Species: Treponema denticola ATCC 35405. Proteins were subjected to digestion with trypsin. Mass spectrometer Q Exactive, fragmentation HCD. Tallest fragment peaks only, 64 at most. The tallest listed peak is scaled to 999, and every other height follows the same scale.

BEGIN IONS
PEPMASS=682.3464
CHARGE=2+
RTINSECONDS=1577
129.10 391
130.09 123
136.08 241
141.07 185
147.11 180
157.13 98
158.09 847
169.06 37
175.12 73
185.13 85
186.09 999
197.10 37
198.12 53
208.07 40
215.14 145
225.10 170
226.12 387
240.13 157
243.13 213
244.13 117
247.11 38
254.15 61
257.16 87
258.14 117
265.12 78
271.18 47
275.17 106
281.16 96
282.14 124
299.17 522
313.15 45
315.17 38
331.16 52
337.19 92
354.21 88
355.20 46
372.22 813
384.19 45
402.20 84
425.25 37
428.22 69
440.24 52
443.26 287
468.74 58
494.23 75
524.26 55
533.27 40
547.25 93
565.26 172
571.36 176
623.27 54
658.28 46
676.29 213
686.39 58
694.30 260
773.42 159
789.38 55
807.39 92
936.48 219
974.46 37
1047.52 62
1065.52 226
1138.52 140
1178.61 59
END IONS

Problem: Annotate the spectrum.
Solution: 147.11 y1+ | 275.17 y2+ | 372.22 y3+ | 443.26 y4+ | 571.36 y5+ | 686.39 y6+ | 773.42 y7+ | 936.48 y8+ | 468.74 y8++ | 1065.52 y9+ | 533.27 y9++ | 1178.61 y10+ | 186.09 b2+ | 299.17 b3+ | 428.22 b4+ | 129.10 y1-H2O+ | 130.09 y1-NH3+ | 257.16 y2-H2O+ | 258.14 y2-NH3+ | 354.21 y3-H2O+ | 355.20 y3-NH3+ | 425.25 y4-H2O+ | 1047.52 y9-H2O+ | 524.26 y9-H2O++ | 169.06 b2-NH3+ | 281.16 b3-H2O+ | 282.14 b3-NH3+ | 974.46 b9-H2O+ | 158.09 a2+ | 271.18 a3+ | 157.13 internal AI-CO | 185.13 internal AI | 198.12 internal PQ-CO | 215.14 internal IE-CO | 226.12 internal PQ | 243.13 internal IE | 244.13 internal DK | 313.15 internal SDK-H2O | 315.17 internal DKA | 331.16 internal SDK | 402.20 internal SDKA | 494.23 internal YSDK | 136.08 immonium Y

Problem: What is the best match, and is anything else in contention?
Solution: {"NAIEYSDKAPQK": 0.99}

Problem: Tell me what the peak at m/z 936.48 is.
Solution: mz=936.48; ion=y8+; description=the last 8 residues (YSDKAPQK), charge 1+